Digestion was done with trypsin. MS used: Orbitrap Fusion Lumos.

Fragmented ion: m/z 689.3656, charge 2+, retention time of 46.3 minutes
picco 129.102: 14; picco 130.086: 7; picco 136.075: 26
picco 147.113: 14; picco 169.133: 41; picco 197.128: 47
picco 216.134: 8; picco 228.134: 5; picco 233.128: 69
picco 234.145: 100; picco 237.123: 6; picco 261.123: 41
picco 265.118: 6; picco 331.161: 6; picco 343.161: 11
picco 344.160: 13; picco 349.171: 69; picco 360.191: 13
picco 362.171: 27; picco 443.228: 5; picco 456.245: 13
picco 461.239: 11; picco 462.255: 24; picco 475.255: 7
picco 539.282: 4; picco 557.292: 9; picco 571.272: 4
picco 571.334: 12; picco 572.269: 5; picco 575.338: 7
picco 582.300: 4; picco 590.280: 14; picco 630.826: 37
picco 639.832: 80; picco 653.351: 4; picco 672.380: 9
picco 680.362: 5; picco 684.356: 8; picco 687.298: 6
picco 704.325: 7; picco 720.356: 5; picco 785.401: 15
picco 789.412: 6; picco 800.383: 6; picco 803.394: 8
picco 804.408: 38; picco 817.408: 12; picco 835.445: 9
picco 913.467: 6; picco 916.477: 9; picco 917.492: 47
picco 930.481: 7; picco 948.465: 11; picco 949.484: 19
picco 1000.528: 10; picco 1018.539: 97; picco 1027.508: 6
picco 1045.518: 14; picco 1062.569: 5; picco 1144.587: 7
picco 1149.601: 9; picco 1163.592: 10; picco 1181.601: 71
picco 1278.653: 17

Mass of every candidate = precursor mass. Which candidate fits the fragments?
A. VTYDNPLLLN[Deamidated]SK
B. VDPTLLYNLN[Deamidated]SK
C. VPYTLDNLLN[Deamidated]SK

C. Looking at matched b and y ions, we get 10 for A, 8 for B and 17 for C.

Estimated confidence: secure
Ion assignments:
  234.145 y2
  1018.539 y9
  639.832 y11++
  1181.601 y10
  349.171 y3
  233.128 internal-PY-CO
  917.492 y8
  197.128 b2
  169.133 a2
  261.123 internal-PY
  804.408 y7
  630.826 y11-H2O++
  362.171 internal-PYT
  136.075 immonium Y
  462.255 y4
  1278.653 y11
  590.280 internal-PYTLD
  129.102 y1-H2O
  147.113 y1
  456.245 internal-LDNL
  360.191 b3
  344.160 internal-PYT-H2O
  461.239 b4
  343.161 internal-LDN
  1000.528 y9-H2O
  1163.592 y10-H2O
  916.477 b8
  216.134 y2-H2O
  803.394 b7
  704.325 internal-PYTLDN
  575.338 y5
  1144.587 b10
  130.086 y1-NH3
  475.255 internal-PYTL
  331.161 y3-H2O
  237.123 internal-YT-CO
  265.118 internal-YT
  443.228 b4-H2O
  228.134 internal-NL
  680.362 parent-H2O++
  582.300 y10-H2O++